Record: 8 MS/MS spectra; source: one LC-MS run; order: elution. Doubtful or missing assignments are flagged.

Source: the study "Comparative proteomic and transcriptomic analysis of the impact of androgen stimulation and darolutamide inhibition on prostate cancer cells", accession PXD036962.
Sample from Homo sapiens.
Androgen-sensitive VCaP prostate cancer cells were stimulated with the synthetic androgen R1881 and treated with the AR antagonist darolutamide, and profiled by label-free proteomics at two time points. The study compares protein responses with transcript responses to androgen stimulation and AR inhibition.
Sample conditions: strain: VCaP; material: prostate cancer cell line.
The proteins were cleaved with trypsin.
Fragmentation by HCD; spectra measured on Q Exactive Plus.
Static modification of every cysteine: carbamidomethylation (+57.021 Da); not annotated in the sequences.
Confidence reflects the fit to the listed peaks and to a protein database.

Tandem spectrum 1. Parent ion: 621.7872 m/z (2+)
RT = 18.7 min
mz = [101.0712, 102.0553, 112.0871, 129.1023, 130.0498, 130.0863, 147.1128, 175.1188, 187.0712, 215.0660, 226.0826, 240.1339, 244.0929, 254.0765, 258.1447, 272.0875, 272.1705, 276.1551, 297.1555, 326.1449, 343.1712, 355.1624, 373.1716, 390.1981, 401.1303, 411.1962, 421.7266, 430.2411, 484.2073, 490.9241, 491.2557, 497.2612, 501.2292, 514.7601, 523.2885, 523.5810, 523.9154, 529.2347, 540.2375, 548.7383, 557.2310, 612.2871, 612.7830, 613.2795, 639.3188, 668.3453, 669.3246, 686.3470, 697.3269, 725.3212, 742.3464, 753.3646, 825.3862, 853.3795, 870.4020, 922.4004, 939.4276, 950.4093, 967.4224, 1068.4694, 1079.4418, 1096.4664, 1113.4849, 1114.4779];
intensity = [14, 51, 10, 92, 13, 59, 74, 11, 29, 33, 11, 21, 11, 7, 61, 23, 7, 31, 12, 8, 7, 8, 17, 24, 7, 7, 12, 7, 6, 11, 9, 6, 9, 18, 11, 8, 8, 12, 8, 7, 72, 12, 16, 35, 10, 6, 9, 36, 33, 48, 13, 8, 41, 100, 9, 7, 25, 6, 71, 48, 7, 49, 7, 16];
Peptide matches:
* [Formyl]-GEGERPAQNEK (confidence 0.90)
Elemental formula: C49H79N17O21
Precursor mass error: -3.1 ppm
Matched intensity: 84%
Backbone bonds with an ion: 8 of 10
Taxon: Homo sapiens
Peak identities:
* 147.1128 = y1 +K
* 276.1551 = y2 +E
* 390.1981 = y3 +N
* 686.3470 = y6 +PAQ
* 421.7266 = y7(2+) +R
* 514.7601 = y9(2+) +GE
* 215.0660 = b2 +[Formyl]-GE
* 272.0875 = b3 +G
* 401.1303 = b4 +E
* 557.2310 = b5 +R
* 725.3212 = b7 +PA
* 853.3795 = b8 +Q
* 967.4224 = b9 +N
* 1096.4664 = b10 +E
* 548.7383 = b10(2+)
* 129.1023 = y1-H2O
* 130.0863 = y1-NH3
* 258.1447 = y2-H2O
* 373.1716 = y3-NH3
* 501.2292 = y4-NH3
* 669.3246 = y6-NH3
* 254.0765 = b3-H2O
* 1079.4418 = b10-NH3
* 187.0712 = a2
* 244.0929 = a3
* 529.2347 = a5
* 697.3269 = a7
* 825.3862 = a8
* 939.4276 = a9
* 1068.4694 = a10
* 612.7830 = parent-H2O(2+)
* 613.2795 = parent-NH3(2+)
* 297.1555 = internal PAQ
* 343.1712 = internal GER
* 411.1962 = internal PAQN
* 540.2375 = internal PAQNE
* 101.0712 = imm Q
* 102.0553 = imm E
* 112.0871 = imm R-NH3

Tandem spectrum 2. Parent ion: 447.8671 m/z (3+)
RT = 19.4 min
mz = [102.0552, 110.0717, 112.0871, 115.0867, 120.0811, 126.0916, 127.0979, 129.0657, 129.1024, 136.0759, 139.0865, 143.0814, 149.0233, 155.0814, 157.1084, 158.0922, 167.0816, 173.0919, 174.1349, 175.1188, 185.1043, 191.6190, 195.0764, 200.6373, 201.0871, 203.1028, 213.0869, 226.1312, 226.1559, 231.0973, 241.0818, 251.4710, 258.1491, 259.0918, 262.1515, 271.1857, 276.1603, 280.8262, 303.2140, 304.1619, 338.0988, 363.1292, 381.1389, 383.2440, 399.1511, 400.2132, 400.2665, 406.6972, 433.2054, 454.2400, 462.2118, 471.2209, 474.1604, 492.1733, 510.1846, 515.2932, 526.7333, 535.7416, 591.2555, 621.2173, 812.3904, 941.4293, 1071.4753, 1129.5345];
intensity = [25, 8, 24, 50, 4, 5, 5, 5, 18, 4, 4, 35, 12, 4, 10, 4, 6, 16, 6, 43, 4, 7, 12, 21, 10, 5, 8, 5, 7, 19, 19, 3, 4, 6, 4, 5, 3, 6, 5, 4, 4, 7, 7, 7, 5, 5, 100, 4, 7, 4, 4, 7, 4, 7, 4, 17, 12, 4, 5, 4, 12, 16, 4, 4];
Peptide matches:
* AAEEED[Dehydrated]EADPKR (confidence 0.70)
* AAEEEDE[Dehydrated]ADPKR (confidence 0.15)
These differ only in where the modification sits.
Taxon: Homo sapiens
Peak identities, taking the likeliest candidate:
* 175.1188 = y1 +R
* 303.2140 = y2 +K
* 400.2665 = y3 +P
* 200.6373 = y3(2+)
* 515.2932 = y4 +D
* 258.1491 = y4(2+)
* 812.3904 = y7 +D[Dehydrated]EA
* 406.6972 = y7(2+)
* 941.4293 = y8 +E
* 471.2209 = y8(2+)
* 535.7416 = y9(2+) +E
* 143.0814 = b2 +AA
* 157.1084 = y1-H2O
* 158.0922 = y1-NH3
* 383.2440 = y3-NH3
* 462.2118 = y8-H2O(2+)
* 526.7333 = y9-H2O(2+)
* 591.2555 = y10-H2O(2+)
* 115.0867 = a2
* 173.0919 = internal AE-CO
* 201.0871 = internal AE
* 213.0869 = internal DP
* 226.1559 = internal PK
* 231.0973 = internal EE-CO
* 241.0818 = internal EE-H2O
* 259.0918 = internal EE
* 102.0552 = imm E
* 112.0871 = imm R-NH3

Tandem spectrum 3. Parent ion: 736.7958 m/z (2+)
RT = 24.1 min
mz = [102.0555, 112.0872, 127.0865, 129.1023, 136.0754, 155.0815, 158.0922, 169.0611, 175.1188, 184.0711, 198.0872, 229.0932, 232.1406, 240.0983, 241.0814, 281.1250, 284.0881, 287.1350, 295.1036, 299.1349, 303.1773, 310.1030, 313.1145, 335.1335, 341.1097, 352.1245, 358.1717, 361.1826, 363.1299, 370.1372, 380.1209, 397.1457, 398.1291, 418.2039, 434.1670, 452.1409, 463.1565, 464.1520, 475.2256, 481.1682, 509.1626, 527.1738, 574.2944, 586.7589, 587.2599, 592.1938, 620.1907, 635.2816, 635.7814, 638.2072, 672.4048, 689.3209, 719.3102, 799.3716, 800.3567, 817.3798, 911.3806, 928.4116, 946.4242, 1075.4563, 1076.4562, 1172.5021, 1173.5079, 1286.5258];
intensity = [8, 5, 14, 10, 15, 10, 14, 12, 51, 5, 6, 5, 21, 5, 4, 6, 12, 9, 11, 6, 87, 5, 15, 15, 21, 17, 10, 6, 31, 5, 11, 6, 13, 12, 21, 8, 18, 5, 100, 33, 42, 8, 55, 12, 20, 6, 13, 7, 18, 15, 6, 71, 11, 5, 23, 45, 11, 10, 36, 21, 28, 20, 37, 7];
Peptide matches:
* EGGD[Dehydrated]GEEQDVGDAGR (confidence 0.80)
Peak identities:
* 175.1188 = y1 +R
* 232.1406 = y2 +G
* 303.1773 = y3 +A
* 418.2039 = y4 +D
* 475.2256 = y5 +G
* 574.2944 = y6 +V
* 689.3209 = y7 +D
* 817.3798 = y8 +Q
* 946.4242 = y9 +E
* 1075.4563 = y10 +E
* 1286.5258 = y13 +GD[Dehydrated]G
* 341.1097 = b4
* 398.1291 = b5 +G
* 527.1738 = b6 +E
* 158.0922 = y1-NH3
* 799.3716 = y8-H2O
* 800.3567 = y8-NH3
* 928.4116 = y9-H2O
* 169.0611 = b2-H2O
* 380.1209 = b5-H2O
* 509.1626 = b6-H2O
* 638.2072 = b7-H2O
* 102.0555 = a1
* 313.1145 = a4
* 370.1372 = a5
* 284.0881 = internal D[Dehydrated]GE
* 112.0872 = imm R-NH3
* 1076.4562 = y10 iso1

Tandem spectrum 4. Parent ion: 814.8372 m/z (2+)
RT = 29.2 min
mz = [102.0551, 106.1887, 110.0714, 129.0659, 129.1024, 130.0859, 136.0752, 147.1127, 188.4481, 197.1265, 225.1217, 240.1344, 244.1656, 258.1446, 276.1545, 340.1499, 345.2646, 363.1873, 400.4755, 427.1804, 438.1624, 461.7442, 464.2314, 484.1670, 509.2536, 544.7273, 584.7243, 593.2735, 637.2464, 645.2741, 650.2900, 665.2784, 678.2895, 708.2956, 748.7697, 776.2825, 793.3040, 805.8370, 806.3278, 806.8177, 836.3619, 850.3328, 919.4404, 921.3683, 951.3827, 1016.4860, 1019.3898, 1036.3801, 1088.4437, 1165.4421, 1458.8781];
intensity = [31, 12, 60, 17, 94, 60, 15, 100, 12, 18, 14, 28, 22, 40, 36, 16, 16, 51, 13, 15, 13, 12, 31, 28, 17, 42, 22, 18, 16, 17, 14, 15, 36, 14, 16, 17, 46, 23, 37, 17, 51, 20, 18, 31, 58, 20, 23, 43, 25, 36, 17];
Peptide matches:
* ELN[Ammonia-loss]SNHDGADETSEK (confidence 0.65)
* ELNSN[Ammonia-loss]HDGADETSEK (confidence 0.05)
These differ only in where the modification sits.
Peak identities, taking the likeliest candidate:
* 147.1127 = y1 +K
* 276.1545 = y2 +E
* 363.1873 = y3 +S
* 464.2314 = y4 +T
* 593.2735 = y5 +E
* 708.2956 = y6 +D
* 836.3619 = y8 +GA
* 951.3827 = y9 +D
* 1088.4437 = y10 +H
* 544.7273 = y10(2+)
* 645.2741 = y12(2+) +SN
* 340.1499 = b3 +ELN[Ammonia-loss]
* 427.1804 = b4 +S
* 678.2895 = b6 +NH
* 793.3040 = b7 +D
* 850.3328 = b8 +G
* 921.3683 = b9 +A
* 1036.3801 = b10 +D
* 1165.4421 = b11 +E
* 129.1024 = y1-H2O
* 130.0859 = y1-NH3
* 258.1446 = y2-H2O
* 225.1217 = b2-H2O
* 776.2825 = b7-NH3
* 1019.3898 = b10-NH3
* 102.0551 = a1
* 650.2900 = a6
* 805.8370 = parent-H2O(2+)
* 806.3278 = parent-NH3(2+)
* 129.0659 = internal GA
* 110.0714 = imm H

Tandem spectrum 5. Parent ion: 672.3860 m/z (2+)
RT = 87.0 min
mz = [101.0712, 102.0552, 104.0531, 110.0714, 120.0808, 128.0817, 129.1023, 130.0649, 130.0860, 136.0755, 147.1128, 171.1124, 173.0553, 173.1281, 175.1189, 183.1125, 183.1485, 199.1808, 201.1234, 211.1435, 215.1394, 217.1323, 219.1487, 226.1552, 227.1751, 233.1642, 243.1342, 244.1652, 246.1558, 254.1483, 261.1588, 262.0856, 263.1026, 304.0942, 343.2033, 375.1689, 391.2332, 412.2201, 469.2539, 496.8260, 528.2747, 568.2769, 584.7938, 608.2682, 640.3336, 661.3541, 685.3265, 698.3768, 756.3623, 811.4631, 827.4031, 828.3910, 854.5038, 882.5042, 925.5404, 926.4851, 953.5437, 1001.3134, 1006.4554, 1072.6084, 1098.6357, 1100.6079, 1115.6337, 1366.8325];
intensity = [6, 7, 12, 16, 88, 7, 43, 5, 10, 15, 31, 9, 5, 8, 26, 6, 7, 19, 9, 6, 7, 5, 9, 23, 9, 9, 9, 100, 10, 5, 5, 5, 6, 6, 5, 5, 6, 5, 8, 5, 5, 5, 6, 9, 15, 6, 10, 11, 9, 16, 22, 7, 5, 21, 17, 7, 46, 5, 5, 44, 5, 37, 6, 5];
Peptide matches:
* [Formyl]-TRIEGLLAAFPK (confidence 0.50)
* T[Formyl]RIEGLLAAFPK (confidence 0.05)
These differ only in where the modification sits.
Peak identities, taking the likeliest candidate:
* 147.1128 = y1 +K
* 244.1652 = y2 +P
* 391.2332 = y3 +F
* 528.2747 = b4
* 698.3768 = b6 +GL
* 811.4631 = b7 +L
* 882.5042 = b8 +A
* 953.5437 = b9 +A
* 1100.6079 = b10 +F
* 129.1023 = y1-H2O
* 130.0860 = y1-NH3
* 226.1552 = y2-H2O
* 568.2769 = b5-NH3
* 102.0552 = a1
* 854.5038 = a8
* 925.5404 = a9
* 1072.6084 = a10
* 171.1124 = internal GL
* 199.1808 = internal LL-CO
* 215.1394 = internal IE-CO
* 227.1751 = internal LL
* 243.1342 = internal IE
* 120.0808 = imm F

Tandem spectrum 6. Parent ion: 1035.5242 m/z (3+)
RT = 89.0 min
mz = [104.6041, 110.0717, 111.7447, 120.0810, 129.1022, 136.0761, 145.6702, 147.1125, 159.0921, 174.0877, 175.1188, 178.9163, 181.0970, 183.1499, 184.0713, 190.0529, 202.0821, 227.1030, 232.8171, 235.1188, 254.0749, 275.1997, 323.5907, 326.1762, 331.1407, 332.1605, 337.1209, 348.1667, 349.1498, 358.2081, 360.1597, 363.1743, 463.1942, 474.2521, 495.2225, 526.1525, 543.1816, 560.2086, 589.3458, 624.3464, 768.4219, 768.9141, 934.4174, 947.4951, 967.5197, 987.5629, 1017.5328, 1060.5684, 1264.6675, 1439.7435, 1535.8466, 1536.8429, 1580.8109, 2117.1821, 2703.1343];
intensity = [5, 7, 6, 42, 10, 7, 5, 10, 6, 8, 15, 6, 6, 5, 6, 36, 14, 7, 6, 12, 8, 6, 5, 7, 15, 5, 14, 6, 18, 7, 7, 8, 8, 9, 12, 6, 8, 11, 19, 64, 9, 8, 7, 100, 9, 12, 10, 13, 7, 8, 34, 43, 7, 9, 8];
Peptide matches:
* NSFNNPAYYVLEGVPHQLLPPEPPSPAR isolated at M+1 (confidence 0.55)
* NSFNNPAYYVLEGVPHQ[Deamidated]LLPPEPPSPAR (confidence 0.20)
* NSFNN[Deamidated]PAYYVLEGVPHQLLPPEPPSPAR (confidence 0.10)
Taxon: Homo sapiens
Peak identities, taking the likeliest candidate:
* 175.1188 = y1 +R
* 624.3464 = y6
* 947.4951 = y9 +PPE
* 474.2521 = y9(2+)
* 1060.5684 = y10 +L
* 1535.8466 = y14
* 768.4219 = y14(2+)
* 967.5197 = y18(2+)
* 202.0821 = b2 +NS
* 349.1498 = b3 +F
* 463.1942 = b4 +N
* 184.0713 = b2-H2O
* 331.1407 = b3-H2O
* 560.2086 = b5-NH3
* 174.0877 = a2
* 227.1030 = internal PE
* 235.1188 = internal PH
* 332.1605 = internal PAY
* 495.2225 = internal PAYY
* 589.3458 = internal PHQLL
* 110.0717 = imm H
* 120.0810 = imm F
* 136.0761 = imm Y
* 1536.8429 = y14 iso1

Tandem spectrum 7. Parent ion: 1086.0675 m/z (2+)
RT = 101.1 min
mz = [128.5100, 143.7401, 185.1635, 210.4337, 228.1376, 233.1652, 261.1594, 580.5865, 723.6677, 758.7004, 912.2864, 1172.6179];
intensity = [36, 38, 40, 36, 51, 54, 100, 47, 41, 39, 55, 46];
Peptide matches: unidentified

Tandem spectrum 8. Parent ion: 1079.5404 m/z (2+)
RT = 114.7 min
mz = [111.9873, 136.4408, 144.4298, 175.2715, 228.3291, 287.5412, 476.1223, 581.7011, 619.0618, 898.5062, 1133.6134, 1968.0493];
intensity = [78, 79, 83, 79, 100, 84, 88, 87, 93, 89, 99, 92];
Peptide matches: no confident match